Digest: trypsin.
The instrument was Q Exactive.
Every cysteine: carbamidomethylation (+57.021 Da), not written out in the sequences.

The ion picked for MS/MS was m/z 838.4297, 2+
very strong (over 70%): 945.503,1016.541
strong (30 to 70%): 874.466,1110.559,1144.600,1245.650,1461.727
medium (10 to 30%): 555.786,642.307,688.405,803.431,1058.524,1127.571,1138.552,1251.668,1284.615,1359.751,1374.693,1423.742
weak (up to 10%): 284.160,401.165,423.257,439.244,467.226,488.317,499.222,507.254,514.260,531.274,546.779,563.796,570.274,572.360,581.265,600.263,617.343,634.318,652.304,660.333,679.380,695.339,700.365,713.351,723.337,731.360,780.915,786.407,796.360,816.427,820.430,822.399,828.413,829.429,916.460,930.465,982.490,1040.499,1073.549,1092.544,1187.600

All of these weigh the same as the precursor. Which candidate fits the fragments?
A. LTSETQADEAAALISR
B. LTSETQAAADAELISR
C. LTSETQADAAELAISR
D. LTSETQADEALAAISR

Best fit: B
Matched ions (b and y): 8 for A, 11 for B, 8 for C and 7 for D.

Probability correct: 99%
Ion assignments:
- 488.317: y4
- 688.405: y6
- 803.431: y7
- 874.466: y8
- 945.503: y9
- 1016.541: y10
- 1144.600: y11
- 1245.650: y12
- 1374.693: y13
- 1461.727: y14
- 731.360: b7
- 786.407: y7-NH3
- 1127.571: y11-NH3
- 563.796: y11-H2O^2+
- 284.160: b3-H2O
- 642.307: b6-H2O
- 713.351: b7-H2O
- 829.429: parent-H2O^2+
Probably mixed in: DYNPEQNEDNVLAR, 2+, precursor 838.88. Ions: y7 816.427, y8 930.465, y9 1058.524, y11 1284.615